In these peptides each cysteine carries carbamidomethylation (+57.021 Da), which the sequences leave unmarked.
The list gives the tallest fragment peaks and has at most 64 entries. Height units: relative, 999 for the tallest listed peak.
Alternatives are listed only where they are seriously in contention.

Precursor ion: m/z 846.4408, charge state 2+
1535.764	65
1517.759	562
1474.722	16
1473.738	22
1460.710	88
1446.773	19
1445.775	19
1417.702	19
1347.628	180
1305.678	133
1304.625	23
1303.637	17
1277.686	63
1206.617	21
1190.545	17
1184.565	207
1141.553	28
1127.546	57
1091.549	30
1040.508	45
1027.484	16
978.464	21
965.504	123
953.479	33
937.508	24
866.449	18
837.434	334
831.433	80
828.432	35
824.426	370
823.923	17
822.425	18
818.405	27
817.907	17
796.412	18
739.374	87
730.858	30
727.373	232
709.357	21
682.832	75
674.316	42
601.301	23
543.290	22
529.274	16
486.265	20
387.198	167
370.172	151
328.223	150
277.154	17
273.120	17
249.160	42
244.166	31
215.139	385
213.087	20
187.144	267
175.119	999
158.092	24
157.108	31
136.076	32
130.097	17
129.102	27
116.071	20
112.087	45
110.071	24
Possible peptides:
  TIIYGSSSRPSGVPDR | 0.99
Mass error: +1.9 ppm; Matched intensity: 83%; Neutral mass: 1690.867 Da
Peaks accounted for: 175.119 -> y1; 387.198 -> y3; 486.265 -> y4; 543.290 -> y5; 727.373 -> y7; 529.274 -> y10²⁺; 601.301 -> y12²⁺; 682.832 -> y13²⁺; 739.374 -> y14²⁺; 215.139 -> b2; 328.223 -> b3; 965.504 -> b9; 1206.617 -> b12; 1305.678 -> b13; 1517.759 -> b15; 157.108 -> y1-H2O; 158.092 -> y1-NH3; 273.120 -> y2-NH3; 370.172 -> y3-NH3; 709.357 -> y7-H2O; 866.449 -> y8-NH3; 953.479 -> y9-NH3; 1040.508 -> y10-NH3; 1127.546 -> y11-NH3; 1184.565 -> y12-NH3; 1347.628 -> y13-NH3; 674.316 -> y13-NH3²⁺; 1460.710 -> y14-NH3; 730.858 -> y14-NH3²⁺; 187.144 -> a2; 937.508 -> a9; 1277.686 -> a13; 837.434 -> prec-H2O²⁺; 213.087 -> internal PD; 249.160 -> internal IY-CO; 277.154 -> internal IY; 112.087 -> Imm-R-NH3; 136.076 -> Imm-Y

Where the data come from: enzyme=trypsin. The measurements were made on Q Exactive HF-X.